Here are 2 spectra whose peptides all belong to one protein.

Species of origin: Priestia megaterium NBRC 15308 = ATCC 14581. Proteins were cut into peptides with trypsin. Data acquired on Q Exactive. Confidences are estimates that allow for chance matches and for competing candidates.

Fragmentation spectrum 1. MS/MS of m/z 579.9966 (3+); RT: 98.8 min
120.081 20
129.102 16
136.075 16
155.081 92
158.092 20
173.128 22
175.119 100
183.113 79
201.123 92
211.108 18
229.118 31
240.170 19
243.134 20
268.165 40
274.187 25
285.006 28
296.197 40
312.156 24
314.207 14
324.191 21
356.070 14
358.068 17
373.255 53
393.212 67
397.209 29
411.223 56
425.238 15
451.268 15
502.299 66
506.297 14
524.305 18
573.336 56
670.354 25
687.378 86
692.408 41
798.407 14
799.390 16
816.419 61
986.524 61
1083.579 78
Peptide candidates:
1. EVLSLIPGLENAEVVR (99%)
Assignments:
- PG internal, 155.081
- y1-NH3, 158.092
- y1, 175.119
- a2, 201.123
- b2-H2O, 211.108
- b2, 229.118
- LE internal, 243.134
- IPG internal, 268.165
- y2, 274.187
- a3, 314.207
- b3-H2O, 324.191
- y3, 373.255
- PGLE internal, 397.209
- b4-H2O, 411.223
- y4, 502.299
- b5-H2O, 524.305
- y5, 573.336
- y6-NH3, 670.354
- y6, 687.378
- y7-H2O, 798.407
- y7-NH3, 799.390
- y7, 816.419
- y9, 986.524
- y10, 1083.579

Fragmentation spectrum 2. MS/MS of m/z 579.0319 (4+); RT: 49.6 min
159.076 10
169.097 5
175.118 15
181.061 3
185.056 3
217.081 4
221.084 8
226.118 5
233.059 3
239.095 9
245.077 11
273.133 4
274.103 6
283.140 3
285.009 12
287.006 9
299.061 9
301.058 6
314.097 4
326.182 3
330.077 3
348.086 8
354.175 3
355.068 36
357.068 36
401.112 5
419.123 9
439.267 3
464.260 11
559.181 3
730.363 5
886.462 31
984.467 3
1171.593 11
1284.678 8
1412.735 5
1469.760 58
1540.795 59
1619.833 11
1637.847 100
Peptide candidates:
1. SADECAVPAGGALAVDRHEFAAR (99%)
Assignments:
- b2, 159.076
- PA internal, 169.097
- y1, 175.118
- DE-CO internal, 217.081
- PAG internal, 226.118
- EC internal, 233.059
- DE internal, 245.077
- b3, 274.103
- PAGG internal, 283.140
- DEC-H2O internal, 330.077
- DEC internal, 348.086
- PAGGA internal, 354.175
- ADEC internal, 419.123
- y4, 464.260
- b6-H2O, 559.181
- y6, 730.363
- y7, 886.462
- y8-NH3, 984.467
- y10, 1171.593
- y11, 1284.678
- y13, 1412.735
- y14, 1469.760
- y15, 1540.795
- y16-H2O, 1619.833
- y16, 1637.847

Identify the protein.
Methylenetetrahydrofolate--tRNA-(uracil-5-)-methyltransferase TrmFO (trmFO, A0A0B6ACS9).

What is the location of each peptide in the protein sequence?
SADECAVPAGGALAVDRHEFAAR (83-105), EVLSLIPGLENAEVVR (291-306).

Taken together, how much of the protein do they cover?
The coverage comes to 39 of 434 residues, or 9%.